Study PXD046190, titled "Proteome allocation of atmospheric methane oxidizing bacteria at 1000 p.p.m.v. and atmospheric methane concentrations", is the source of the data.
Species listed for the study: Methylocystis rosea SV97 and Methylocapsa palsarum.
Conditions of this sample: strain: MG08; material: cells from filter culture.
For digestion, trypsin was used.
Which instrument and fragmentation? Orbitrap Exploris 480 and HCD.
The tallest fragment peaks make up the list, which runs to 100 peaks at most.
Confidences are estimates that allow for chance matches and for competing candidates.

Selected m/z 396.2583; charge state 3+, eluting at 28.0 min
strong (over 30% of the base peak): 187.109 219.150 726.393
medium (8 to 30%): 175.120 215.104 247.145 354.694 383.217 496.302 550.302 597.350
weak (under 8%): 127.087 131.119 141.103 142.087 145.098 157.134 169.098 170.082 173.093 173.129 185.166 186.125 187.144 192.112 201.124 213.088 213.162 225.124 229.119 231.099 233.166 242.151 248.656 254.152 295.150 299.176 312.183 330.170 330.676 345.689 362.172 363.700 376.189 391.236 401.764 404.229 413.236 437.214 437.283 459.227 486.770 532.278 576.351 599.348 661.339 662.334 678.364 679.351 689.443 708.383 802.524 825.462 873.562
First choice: IVTAIIK[Carbamidomethyl]PFK
Conf.: 35%
Fragment matches: 391.236 is y3 | 576.351 is y4 | 689.443 is y5 | 802.524 is y6 | 401.764 is y6^2 | 873.562 is y7 | 437.283 is y7^2 | 213.162 is b2 | 185.166 is a2